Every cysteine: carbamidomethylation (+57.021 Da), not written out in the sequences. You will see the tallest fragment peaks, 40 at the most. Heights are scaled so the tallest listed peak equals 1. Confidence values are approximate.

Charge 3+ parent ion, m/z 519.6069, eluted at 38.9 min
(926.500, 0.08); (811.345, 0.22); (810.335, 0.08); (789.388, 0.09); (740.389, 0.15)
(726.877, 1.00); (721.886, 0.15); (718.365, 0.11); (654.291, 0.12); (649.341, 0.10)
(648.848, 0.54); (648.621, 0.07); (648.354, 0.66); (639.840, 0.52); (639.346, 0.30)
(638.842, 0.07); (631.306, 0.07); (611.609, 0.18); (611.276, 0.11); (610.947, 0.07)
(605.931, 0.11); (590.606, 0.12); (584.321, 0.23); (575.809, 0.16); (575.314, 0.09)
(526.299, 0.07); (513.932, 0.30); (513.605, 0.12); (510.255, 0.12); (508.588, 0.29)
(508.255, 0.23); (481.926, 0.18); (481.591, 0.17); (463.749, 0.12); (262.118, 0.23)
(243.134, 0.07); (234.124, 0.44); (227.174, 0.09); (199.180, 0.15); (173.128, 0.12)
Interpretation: NFQQLSVDVLHEK - high, 99%
Mods: none
Share of listed intensity explained: 50%
Bonds covered: 7 of 12
Measured neutral mass: 1555.799 Da
Residues whose order the peaks leave open: Q4-L5, D8-V9, L10-K13
Matched peaks: 526.299 y4; 740.389 y6; 926.500 y8; 463.749 y8^2+; 584.321 y10^2+; 648.354 y11^2+; 721.886 y12^2+; 481.591 y12^3+; 262.118 b2; 718.365 b6; 575.314 y10-H2O^2+; 575.809 y10-NH3^2+; 639.346 y11-H2O^2+; 639.840 y11-NH3^2+; 234.124 a2; 513.605 parent-H2O^3+; 513.932 parent-NH3^3+; 481.926 y12^3+ M+1

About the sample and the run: The technique used to fragment the peptides was HCD. No biological sample was used; the peptides were synthesised.